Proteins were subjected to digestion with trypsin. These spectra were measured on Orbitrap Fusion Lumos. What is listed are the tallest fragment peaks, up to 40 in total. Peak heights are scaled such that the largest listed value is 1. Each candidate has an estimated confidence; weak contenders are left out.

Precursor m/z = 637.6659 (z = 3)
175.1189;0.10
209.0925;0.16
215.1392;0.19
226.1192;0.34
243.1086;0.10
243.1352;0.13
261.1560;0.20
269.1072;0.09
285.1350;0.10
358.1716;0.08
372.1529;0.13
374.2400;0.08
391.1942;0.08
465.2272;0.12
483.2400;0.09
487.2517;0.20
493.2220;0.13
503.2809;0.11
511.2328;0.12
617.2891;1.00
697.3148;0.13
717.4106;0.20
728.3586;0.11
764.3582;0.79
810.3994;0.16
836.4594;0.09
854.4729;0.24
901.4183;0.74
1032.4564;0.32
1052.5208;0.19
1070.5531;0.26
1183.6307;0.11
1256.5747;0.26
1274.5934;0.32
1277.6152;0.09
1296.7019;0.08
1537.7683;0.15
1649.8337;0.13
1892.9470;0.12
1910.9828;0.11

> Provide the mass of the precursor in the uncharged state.
Mass (neutral) 1909.976 Da, computed as (m/z − 1.00728) × 3.

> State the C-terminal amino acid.
Lysine (K)

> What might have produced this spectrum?
DKNQELISEHTIEINK
Probability: 0.99

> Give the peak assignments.
261.1560 y2, 374.2400 y3, 503.2809 y4, 717.4106 y6, 854.4729 y7, 1070.5531 y9, 1183.6307 y10, 1296.7019 y11, 358.1716 b3, 728.3586 b6, 836.4594 y7-H2O, 1649.8337 y14-H2O, 226.1192 b2-H2O, 1277.6152 b11-H2O, 1910.9828 prec, 372.1529 internal NQE
Probable co-eluting peptide: ELMHFPESER/2 at m/z 637.80, with 175.1189 y1, 243.1352 b2, 391.1942 y3, 511.2328 b4, 617.2891 y5, 764.3582 y6, 901.4183 y7, 1032.4564 y8